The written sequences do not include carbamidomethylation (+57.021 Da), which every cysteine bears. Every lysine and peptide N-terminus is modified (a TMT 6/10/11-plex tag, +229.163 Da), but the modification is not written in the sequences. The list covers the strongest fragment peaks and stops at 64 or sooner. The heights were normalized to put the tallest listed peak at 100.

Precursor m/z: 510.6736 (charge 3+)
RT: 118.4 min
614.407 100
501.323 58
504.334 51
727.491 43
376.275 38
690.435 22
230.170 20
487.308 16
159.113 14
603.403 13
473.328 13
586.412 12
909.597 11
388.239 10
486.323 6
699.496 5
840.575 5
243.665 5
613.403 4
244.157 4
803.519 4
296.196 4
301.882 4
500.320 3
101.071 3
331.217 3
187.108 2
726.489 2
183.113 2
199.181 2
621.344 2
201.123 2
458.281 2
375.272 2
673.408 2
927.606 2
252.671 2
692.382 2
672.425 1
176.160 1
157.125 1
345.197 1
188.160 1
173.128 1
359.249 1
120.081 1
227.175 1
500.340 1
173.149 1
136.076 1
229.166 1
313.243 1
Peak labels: 101.071 is imm(Q), 159.113 is internal SV-CO, 173.128 is internal LS-CO, 183.113 is internal LS-H2O, 187.108 is internal SV, 199.181 is internal LL-CO, 201.123 is internal LS, 227.175 is internal LL, 230.170 is intact tag, 244.157 is y2-NH3²⁺, 252.671 is y2²⁺, 331.217 is b1, 359.249 is y1-NH3, 376.275 is y1, 388.239 is b2, 473.328 is a3, 486.323 is y2-H2O, 487.308 is y2-NH3, 501.323 is b3, 504.334 is y2, 586.412 is a4, 603.403 is y3, 614.407 is b4, 672.425 is y4-H2O, 673.408 is y4-NH3, 690.435 is y4, 699.496 is a5, 727.491 is b5, 803.519 is y5, 840.575 is b6, 909.597 is b7-H2O, 927.606 is b7
ID: TGLLLLSVQK (prob. 99%)
Modified residues: only the fixed ones
Calculated monoisotopic mass: 1528.9958 Da
Explained intensity: 92%
Cleavages seen: 9 of 9
Organism: Mus musculus
Observed mass: 1528.999 Da
Cleavage: one end was not made by the enzyme
Order not fixed by the main ion series: none

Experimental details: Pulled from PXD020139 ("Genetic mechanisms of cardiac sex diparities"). The analysed material came from Mus musculus. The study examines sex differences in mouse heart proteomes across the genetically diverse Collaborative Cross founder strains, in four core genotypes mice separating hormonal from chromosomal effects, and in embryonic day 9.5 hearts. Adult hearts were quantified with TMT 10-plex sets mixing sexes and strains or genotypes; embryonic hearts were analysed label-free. Recorded for this sample: material: heart; mixed conditions: sexes and strains or genotypes in one TMT set; fraction: 3. Protease: trypsin. Fragmentation by HCD; spectra measured on Q Exactive HF.